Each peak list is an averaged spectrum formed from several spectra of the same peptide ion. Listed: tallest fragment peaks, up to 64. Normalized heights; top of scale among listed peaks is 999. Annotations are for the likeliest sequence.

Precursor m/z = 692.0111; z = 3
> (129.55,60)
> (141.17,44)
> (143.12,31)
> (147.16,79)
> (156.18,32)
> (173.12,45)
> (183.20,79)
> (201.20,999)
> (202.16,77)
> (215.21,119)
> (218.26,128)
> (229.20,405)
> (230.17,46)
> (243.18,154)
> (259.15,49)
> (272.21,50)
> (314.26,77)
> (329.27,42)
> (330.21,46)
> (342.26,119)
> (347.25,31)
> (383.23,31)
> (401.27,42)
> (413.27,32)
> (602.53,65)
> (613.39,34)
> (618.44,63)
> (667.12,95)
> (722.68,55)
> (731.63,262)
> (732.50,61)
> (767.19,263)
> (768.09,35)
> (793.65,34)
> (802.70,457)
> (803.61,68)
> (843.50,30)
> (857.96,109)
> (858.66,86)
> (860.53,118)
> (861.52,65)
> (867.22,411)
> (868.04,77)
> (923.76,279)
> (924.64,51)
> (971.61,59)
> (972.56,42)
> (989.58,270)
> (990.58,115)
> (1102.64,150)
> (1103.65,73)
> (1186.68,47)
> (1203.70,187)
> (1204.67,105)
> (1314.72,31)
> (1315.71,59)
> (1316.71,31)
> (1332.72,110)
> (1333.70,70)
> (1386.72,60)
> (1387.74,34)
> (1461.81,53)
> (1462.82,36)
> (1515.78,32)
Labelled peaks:
147.16,y_1 +K
218.26,y_2 +A
347.25,y_3 +E
618.44,y_5 +RD
860.53,y_7 +EL
989.58,y_8 +E
1102.64,y_9 +I
1203.70,y_10 +T
602.53,y_10²⁺
1332.72,y_11 +E
667.12,y_11²⁺
1461.81,y_12 +E
731.63,y_12²⁺
767.19,y_13²⁺ +A
802.70,y_14²⁺ +A
867.22,y_15²⁺ +E
923.76,y_16²⁺ +L
229.20,b_2 +DL
342.26,b_3 +L
613.39,b_6 +EAA
329.27,y_3-H2O
330.21,y_3-NH3
1314.72,y_11-H2O
1515.78,y_13-NH3
793.65,y_14-H2O²⁺
857.96,y_15-H2O²⁺
201.20,a_2
314.26,a_3
861.52,y_7 M+1
990.58,y_8 M+1
1103.65,y_9 M+1
1204.67,y_10 M+1
1333.70,y_11 M+1
1462.82,y_12 M+1
Best match: DLLEAAEETIEELRDEAK (confidence 99%)
Elemental formula: C87H144N22O36; Monoisotopic mass: 2073.0114 Da; Matched intensity: 76%

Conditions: Taxon: Zea mays. Fragmentation type: HCD. Fragments were measured at unit resolution, so match them within 0.5 m/z.